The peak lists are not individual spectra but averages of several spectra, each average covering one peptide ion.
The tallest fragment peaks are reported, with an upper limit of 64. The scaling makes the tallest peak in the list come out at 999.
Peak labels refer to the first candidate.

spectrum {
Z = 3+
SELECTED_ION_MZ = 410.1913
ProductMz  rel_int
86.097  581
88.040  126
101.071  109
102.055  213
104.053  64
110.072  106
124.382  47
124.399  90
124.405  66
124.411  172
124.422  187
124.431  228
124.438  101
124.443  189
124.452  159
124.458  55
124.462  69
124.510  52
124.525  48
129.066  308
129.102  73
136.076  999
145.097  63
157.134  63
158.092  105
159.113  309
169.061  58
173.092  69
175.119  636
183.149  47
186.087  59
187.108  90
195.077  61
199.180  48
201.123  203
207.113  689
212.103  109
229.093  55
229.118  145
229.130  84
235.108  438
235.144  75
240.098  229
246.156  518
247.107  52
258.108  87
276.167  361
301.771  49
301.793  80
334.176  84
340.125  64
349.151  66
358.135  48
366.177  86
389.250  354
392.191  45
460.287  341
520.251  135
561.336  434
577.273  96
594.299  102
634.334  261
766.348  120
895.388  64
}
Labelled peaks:
88.040 → immonium D
101.071 → immonium Q
102.055 → immonium E
136.076 → immonium Y
158.092 → y1-NH3
175.119 → y1
207.113 → a2
229.130 → y2-NH3
235.108 → b2
246.156 → y2
334.176 → b3
349.151 → int GQY
358.135 → int GDGQ
392.191 → y3-NH3
577.273 → y5-NH3
594.299 → y5
766.348 → y7
895.388 → y8
Sequence: AYVEGDGQYAR 0.99
Modifications: none
Formula: C53H77N15O19
Bonds covered: 6 of 10
Protein: Malate dehydrogenase (mdh, P61889)
Location: 252-262
Species: Escherichia coli

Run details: Material from Escherichia coli was analysed. Ion dissociation was performed by HCD.